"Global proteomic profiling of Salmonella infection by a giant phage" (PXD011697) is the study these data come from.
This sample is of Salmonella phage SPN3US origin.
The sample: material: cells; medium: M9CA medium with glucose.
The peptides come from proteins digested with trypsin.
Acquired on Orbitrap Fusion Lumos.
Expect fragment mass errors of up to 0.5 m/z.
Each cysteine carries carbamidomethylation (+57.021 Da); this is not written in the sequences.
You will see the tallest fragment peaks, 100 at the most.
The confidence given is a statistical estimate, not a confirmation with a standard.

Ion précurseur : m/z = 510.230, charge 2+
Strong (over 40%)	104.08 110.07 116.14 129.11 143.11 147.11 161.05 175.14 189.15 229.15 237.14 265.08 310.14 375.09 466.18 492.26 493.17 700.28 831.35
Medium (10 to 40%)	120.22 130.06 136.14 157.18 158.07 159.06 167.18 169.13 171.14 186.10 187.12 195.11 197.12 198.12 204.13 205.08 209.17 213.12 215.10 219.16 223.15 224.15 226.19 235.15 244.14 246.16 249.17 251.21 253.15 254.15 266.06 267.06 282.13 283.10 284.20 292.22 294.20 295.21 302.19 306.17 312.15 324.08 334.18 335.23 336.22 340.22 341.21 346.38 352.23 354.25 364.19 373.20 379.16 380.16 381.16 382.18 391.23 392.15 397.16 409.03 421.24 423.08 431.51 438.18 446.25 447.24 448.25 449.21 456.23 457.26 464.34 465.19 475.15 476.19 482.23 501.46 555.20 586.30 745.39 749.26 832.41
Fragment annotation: y1 (147.11); y2 (310.14); y3 (457.26); y4 (586.30); y5 (700.28); y6 (831.35); b2 (189.15); y1-H2O (129.11); b2-H2O (171.14); b3-H2O (302.19); a2 (161.05); a3 or y2-H2O (292.22); prec-H2O^2+ (501.46); Imm-M (104.08); Imm-F (120.22); Imm-Y (136.14); y6 M+1 (832.41)
Assignment: STMNEFYK
Confidence: 99%
Monoisotopic mass: 1018.4430 Da | Backbone bonds with an ion: 6 of 7 | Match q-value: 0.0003 | Taxon: Salmonella phage | Measured neutral mass: 1018.445 Da | Residues whose order the peaks leave open: S1-T2